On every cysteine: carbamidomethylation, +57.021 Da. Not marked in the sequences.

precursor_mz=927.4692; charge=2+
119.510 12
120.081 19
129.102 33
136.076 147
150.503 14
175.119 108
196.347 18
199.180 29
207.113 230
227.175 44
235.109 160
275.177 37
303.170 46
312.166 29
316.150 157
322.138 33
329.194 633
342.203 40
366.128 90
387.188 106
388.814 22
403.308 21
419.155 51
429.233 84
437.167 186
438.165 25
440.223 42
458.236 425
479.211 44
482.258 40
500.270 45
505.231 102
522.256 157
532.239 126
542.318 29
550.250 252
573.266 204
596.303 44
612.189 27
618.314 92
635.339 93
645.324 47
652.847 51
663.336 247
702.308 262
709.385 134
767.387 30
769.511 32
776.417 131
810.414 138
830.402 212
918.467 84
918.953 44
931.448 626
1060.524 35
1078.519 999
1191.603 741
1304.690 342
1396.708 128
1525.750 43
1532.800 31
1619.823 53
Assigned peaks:
| m/z | ion |
|---|---|
| 175.119 | y1 +R |
| 329.194 | y3 +PG |
| 458.236 | y4 +E |
| 573.266 | y5 +D |
| 702.308 | y6 +E |
| 830.402 | y7 +K |
| 931.448 | y8 +T |
| 1078.519 | y9 +F |
| 1191.603 | y10 +L |
| 596.303 | y10++ |
| 1304.690 | y11 +L |
| 652.847 | y11++ |
| 709.385 | y12++ +L |
| 1532.800 | y13 +D |
| 1619.823 | y14 +S |
| 810.414 | y14++ |
| 235.109 | b2 +AY |
| 322.138 | b3 +S |
| 437.167 | b4 +D |
| 550.250 | b5 +L |
| 663.336 | b6 +L |
| 776.417 | b7 +L |
| 1396.708 | b12 |
| 1525.750 | b13 +E |
| 312.166 | y3-NH3 |
| 440.223 | y4-H2O |
| 419.155 | b4-H2O |
| 532.239 | b5-H2O |
| 645.324 | b6-H2O |
| 207.113 | a2 |
| 522.256 | a5 |
| 635.339 | a6 |
| 918.467 | parent-H2O++ |
| 918.953 | parent-NH3++ |
| 199.180 | internal LL-CO |
| 227.175 | internal LL |
| 316.150 | internal SDL |
| 342.203 | internal DLL |
| 366.128 | internal YSD |
| 429.233 | internal SDLL |
| 120.081 | immonium F |
| 136.076 | immonium Y |
Call: AYSDLLLFTKEDEPGR
Confidence: 99%
Elemental formula: C83H128N20O28
Precursor mass error: +1.7 ppm
Bond coverage: 13 of 15
Protein's organism: Homo sapiens
Precursor neutral mass: 1852.924 Da
Order not fixed by the main ion series: A1-Y2, P14-G15

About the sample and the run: This sample is of Homo sapiens origin. The data were collected using HCD fragmentation.